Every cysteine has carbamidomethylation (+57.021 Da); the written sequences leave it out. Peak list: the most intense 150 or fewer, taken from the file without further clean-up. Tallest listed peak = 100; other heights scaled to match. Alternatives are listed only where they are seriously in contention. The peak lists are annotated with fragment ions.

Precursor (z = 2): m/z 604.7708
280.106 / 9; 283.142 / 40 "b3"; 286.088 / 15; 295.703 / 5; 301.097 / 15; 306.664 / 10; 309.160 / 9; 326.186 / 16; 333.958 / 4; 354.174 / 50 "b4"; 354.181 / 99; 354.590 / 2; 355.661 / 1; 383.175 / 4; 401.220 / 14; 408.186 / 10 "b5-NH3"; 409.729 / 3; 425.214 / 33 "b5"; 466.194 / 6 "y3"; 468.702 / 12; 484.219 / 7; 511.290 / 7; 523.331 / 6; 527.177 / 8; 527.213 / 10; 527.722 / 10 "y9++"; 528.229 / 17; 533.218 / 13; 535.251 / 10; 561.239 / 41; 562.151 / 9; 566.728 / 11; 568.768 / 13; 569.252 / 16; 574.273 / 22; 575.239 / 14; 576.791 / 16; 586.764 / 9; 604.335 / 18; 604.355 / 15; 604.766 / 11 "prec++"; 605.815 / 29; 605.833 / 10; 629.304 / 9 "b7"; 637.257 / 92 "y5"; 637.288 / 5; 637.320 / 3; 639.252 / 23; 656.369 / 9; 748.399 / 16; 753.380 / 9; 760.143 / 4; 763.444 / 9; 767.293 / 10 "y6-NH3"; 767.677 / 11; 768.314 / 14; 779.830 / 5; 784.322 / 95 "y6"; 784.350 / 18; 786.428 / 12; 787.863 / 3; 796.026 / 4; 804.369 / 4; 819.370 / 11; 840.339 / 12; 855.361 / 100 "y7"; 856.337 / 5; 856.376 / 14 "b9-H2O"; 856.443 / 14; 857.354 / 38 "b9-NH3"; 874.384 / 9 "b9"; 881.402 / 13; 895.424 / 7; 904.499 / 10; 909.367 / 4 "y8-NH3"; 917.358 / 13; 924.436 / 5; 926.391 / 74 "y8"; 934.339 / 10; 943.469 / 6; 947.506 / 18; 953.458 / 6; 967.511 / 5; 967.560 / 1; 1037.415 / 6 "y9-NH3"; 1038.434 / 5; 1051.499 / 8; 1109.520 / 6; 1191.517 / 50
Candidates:
1. [+26.0157]-AGQAAFGNMCR (high)
Modifications: an acetaldehyde adduct on the N-terminus; Explained intensity: 41%; Observed mass: 1207.527 Da

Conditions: Sample from Arabidopsis thaliana. Conditions of this sample: material: flower buds; treatment: pull-down with RFP-Trap; extract: formaldehyde cross-linked RFP-Trap immunoprecipitate. The peptides result from digestion with trypsin. Note that the instrument was timsTOF Pro 2.